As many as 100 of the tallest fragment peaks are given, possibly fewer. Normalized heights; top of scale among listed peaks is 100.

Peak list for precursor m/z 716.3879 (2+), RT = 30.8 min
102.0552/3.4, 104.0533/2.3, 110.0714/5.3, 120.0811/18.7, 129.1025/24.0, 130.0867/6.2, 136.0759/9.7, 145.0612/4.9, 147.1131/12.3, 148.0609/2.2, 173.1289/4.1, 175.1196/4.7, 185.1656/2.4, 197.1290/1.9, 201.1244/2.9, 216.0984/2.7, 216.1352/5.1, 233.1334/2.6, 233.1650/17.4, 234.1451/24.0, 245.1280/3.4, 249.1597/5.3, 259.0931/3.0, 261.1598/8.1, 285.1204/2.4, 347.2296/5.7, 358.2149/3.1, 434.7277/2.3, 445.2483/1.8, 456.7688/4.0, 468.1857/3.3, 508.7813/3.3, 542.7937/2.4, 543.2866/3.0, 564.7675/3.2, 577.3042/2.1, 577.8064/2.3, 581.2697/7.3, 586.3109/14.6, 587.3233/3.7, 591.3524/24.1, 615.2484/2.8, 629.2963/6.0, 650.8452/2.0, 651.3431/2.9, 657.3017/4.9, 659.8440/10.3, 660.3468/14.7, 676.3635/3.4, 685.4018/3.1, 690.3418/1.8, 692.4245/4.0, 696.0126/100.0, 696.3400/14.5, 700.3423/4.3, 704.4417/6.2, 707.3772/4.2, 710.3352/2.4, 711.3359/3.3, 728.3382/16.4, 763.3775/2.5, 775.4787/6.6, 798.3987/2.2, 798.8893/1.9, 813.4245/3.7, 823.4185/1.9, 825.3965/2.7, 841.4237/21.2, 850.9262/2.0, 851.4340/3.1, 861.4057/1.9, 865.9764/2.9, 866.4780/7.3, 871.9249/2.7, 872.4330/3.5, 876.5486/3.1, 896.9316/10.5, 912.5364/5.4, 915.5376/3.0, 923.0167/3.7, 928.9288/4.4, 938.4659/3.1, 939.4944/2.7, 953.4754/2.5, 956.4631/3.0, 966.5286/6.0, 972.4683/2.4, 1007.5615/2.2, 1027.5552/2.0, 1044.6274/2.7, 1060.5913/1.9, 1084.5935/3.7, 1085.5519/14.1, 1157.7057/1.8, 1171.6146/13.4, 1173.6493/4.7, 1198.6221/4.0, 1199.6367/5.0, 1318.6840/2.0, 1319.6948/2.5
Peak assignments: 147.1131 [y1 +K], 234.1451 [y2 +S], 347.2296 [y3 +L], 591.3524 [y5 +PF], 704.4417 [y6 +L], 775.4787 [y7 +A], 912.5364 [y8 +H], 456.7688 [y8^2], 1027.5552 [y9 +D], 1084.5935 [y10 +G], 542.7937 [y10^2], 1171.6146 [y11 +S], 586.3109 [y11^2], 1318.6840 [y12 +F], 659.8440 [y12^2], 261.1598 [b2 +IF], 657.3017 [b6], 728.3382 [b7 +A], 841.4237 [b8 +L], 938.4659 [b9 +P], 1085.5519 [b10 +F], 1198.6221 [b11 +L], 129.1025 [y1-H2O], 130.0867 [y1-NH3], 216.1352 [y2-H2O], 577.3042 [y11-H2O^2], 650.8452 [y12-H2O^2], 710.3352 [b7-H2O], 823.4185 [b8-H2O], 233.1650 [a2], 700.3423 [a7], 813.4245 [a8], 707.3772 [p-H2O^2], 145.0612 [SG internal], 173.1289 [LS-CO internal], 201.1244 [LS internal], 245.1280 [PF internal], 358.2149 [LPF internal], 445.2483 [PFLS internal], 110.0714 [imm(H)], 120.0811 [imm(F)], 577.8064 [y11-H2O^2+i], 651.3431 [y12-H2O^2+i], 660.3468 [y12^2+i], 1319.6948 [y12+i]
Top hit: IFSGDHALPFLSK
Confidence: near certain
Modified residues: none
Molecular formula: C68H102N16O18
Explained intensity: 54%
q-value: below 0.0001
Precursor neutral mass: 1430.761 Da
Residues the ladder does not order: none

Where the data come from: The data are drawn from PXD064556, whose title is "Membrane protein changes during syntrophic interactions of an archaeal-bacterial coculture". Organisms in this study: Nitratidesulfovibrio vulgaris str. Hildenborough and Methanococcus maripaludis S2. Recorded for this sample: treatment: monoculture; material: whole cells; medium: CCMA medium, anaerobic, 37 °C; time: stationary phase. The sample was digested using trypsin. Acquisition: HCD on Orbitrap Exploris 480.